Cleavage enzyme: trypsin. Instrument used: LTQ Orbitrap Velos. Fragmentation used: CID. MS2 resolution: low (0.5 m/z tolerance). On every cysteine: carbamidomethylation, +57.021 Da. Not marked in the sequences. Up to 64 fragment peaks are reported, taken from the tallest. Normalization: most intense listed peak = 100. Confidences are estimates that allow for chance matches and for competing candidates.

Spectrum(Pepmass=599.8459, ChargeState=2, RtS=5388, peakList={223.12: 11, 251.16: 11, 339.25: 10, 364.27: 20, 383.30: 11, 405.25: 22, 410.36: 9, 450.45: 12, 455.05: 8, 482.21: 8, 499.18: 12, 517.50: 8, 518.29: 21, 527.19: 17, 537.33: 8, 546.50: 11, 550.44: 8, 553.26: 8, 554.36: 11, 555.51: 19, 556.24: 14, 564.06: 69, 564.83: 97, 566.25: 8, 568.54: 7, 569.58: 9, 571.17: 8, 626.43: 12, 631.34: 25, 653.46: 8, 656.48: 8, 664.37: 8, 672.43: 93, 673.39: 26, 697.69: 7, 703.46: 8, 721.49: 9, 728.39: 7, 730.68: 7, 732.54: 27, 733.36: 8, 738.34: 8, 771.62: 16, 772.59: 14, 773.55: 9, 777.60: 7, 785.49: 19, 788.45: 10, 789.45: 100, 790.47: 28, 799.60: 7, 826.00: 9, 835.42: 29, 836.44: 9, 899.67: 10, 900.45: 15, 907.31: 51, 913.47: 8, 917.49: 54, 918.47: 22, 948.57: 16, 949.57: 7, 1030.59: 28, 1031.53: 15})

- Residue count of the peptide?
  Peptide length = 11 residues.

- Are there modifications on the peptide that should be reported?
  Yes, it has a heavy SILAC label on R11.

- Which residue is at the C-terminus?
  R, that is, arginine.

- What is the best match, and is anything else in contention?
  APLQGTLLGYR[Label:13C(6)15N(4)]
ID confidence: 99%

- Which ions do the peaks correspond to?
  y7 (789.45); y8 (917.49); y9 (1030.59); y7 13C (790.47); y6 (732.54); y5 (631.34); y3 (405.25); y8 13C (918.47); y4 (518.29); y8-NH3 (900.45); y9 13C (1031.53); b4 (410.36); y6 13C (733.36); b7-NH3 (664.37)

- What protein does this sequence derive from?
  Tyrosine-protein kinase receptor UFO (AXL, P30530), residues 358 to 368.